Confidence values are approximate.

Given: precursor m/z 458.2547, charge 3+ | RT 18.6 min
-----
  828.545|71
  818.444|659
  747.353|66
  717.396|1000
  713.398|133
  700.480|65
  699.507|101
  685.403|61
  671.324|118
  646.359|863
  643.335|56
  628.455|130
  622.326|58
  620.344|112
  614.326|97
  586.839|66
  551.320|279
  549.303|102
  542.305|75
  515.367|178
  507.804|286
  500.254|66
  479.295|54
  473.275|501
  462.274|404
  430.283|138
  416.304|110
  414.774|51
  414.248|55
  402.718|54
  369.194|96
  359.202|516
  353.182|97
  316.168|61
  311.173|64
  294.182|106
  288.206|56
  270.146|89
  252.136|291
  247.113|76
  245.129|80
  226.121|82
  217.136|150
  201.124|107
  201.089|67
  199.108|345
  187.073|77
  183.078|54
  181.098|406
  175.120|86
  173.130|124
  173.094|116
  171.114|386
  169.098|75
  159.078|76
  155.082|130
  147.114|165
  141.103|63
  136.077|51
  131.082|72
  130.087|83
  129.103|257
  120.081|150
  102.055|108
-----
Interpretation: EAASGEEALVKIR - 0.99
Mods: none
Theoretical neutral mass: 1371.7358 Da
Precursor mass error: +4.7 ppm
Share of listed intensity explained: 17%
Backbone bonds with an ion: 10 of 12
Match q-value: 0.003
Protein: Stage 0 sporulation protein A homolog (SAMN02745219_01426, A0A1M6FB06)
Position in protein: 37-49
Residues the ladder does not order: E1-A2, E7-A8
Fragment ions:
102.055: a1
173.094: a2
175.120: y1
183.078: b2-18
201.089: b2
288.206: y2
414.774: y7^2+
416.304: y3
479.295: y8^2+
507.804: y9^2+
515.367: y4
542.305: y10-18^2+
551.320: y10^2+
586.839: y11^2+
628.455: y5
828.545: y7

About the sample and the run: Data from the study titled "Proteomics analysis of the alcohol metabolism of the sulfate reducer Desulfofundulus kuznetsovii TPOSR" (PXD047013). Origin (species): Desulfofundulus sp. TPOSR. The sample was digested using trypsin. The measurements used Orbitrap Exploris 480 as the mass spectrometer and HCD for fragmentation.